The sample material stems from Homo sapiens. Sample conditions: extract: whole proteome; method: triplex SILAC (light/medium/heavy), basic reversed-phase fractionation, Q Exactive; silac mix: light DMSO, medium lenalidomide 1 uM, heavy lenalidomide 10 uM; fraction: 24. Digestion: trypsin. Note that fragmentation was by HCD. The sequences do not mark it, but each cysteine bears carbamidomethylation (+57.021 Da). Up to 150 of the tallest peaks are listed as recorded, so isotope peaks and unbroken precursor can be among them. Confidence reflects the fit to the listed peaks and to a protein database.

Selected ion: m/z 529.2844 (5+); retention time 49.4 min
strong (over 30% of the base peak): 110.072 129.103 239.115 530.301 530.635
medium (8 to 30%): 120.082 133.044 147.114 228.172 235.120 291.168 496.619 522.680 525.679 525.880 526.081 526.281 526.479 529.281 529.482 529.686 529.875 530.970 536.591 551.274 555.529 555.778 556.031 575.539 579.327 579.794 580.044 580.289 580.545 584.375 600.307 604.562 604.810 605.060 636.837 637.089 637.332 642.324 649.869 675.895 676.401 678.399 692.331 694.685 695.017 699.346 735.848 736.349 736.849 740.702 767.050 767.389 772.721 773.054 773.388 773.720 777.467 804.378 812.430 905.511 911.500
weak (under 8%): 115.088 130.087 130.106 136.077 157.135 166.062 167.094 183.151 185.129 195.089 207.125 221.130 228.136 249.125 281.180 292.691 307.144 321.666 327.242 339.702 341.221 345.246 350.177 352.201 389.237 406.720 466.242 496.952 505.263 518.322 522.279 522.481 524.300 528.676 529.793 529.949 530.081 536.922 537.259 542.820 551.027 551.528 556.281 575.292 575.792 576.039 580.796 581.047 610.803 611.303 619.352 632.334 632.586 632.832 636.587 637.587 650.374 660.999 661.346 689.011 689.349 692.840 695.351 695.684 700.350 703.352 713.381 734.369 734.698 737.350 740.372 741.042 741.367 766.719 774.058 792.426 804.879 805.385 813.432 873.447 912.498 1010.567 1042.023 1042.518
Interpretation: VKVPHTFLIHSYTRPTVCQACK - fairly confident, 90%
Formula: C118H188N34O31S2; Intensity explained: 38%; Bond coverage: 11 of 21; Protein: Serine/threonine-protein kinase D2 (PRKD2, Q9BZL6); Location: 261-282; Protein's organism: Homo sapiens; Neutral mass: 2641.386 Da; Order not fixed by the main ion series: V1-K2, F7-I9, T13-A20
Identified fragments: 110.072 immonium H, 120.082 immonium F, 129.103 y1-18, 130.087 y1-17, 130.106 y1-18 isotope, 133.044 immonium C(cam), 136.077 immonium Y, 147.114 y1, 228.172 b2, 281.180 b5(2+), 307.144 y2, 327.242 b3, 518.322 b9(2+), 525.679 precursor-18(5+), 525.880 precursor-17(5+), 526.081 precursor-17(5+) isotope, 526.281 precursor-17(5+) 2nd isotope, 526.479 precursor-17(5+) 3rd isotope, 529.281 precursor(5+), 529.482 precursor(5+) isotope, 529.686 precursor(5+) 2nd isotope, 536.591 y13(3+), 536.922 y13(3+) isotope, 537.259 y13(3+) 2nd isotope, 551.274 y9-18(2+), 610.803 y10(2+), 611.303 y10(2+) isotope, 660.999 y16(3+), 692.331 y11(2+), 694.685 y17(3+), 695.017 y17(3+) isotope, 695.351 y17(3+) 2nd isotope, 695.684 y17(3+) 3rd isotope, 735.848 y12(2+), 736.349 y12(2+) isotope, 736.849 y12(2+) 2nd isotope, 737.350 y12(2+) 3rd isotope, 740.372 y18(3+), 740.702 y18(3+) isotope, 741.042 y18(3+) 2nd isotope, 772.721 y19(3+), 773.054 y19(3+) isotope, 773.388 y19(3+) 2nd isotope, 773.720 y19(3+) 3rd isotope, 804.378 y13(2+), 804.879 y13(2+) isotope, 805.385 y13(2+) 2nd isotope